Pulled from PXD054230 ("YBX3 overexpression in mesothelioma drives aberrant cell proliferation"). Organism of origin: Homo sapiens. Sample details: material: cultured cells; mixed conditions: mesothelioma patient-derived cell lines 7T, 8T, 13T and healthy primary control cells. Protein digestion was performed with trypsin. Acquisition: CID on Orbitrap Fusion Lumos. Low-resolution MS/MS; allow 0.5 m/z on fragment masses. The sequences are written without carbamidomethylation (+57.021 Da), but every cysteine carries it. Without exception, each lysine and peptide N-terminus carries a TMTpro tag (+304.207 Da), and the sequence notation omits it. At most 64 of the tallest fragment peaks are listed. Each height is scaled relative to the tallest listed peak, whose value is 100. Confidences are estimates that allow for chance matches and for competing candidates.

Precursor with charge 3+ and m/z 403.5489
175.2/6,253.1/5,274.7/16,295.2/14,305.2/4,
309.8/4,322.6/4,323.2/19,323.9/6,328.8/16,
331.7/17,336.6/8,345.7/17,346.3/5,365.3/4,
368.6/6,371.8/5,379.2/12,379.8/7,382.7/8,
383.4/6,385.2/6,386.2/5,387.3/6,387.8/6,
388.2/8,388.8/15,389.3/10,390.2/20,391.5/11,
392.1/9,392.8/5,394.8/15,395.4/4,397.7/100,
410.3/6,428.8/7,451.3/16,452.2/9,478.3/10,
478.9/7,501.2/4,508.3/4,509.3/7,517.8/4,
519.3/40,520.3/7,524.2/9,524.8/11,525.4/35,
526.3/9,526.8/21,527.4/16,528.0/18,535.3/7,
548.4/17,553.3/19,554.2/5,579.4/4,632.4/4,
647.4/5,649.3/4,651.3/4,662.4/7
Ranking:
1. FTHESQR [99%]
Calculated monoisotopic mass: 1207.6270 Da | Precursor error: -1.8 ppm | Bonds covered: 5 of 6 | From protein: Delta(24)-sterol reductase (DHCR24, Q15392)
Peak assignments: {"precursor-18^3": 397.7, "y4": 519.3, "a2": 525.4, "y3": 390.2, "b2": 553.3, "b3^2": 345.7, "y5^2": 328.8, "y6^2": 379.2, "y4 M+1": 520.3, "a3": 662.4, "y1": 175.2, "b2 M+1": 554.2}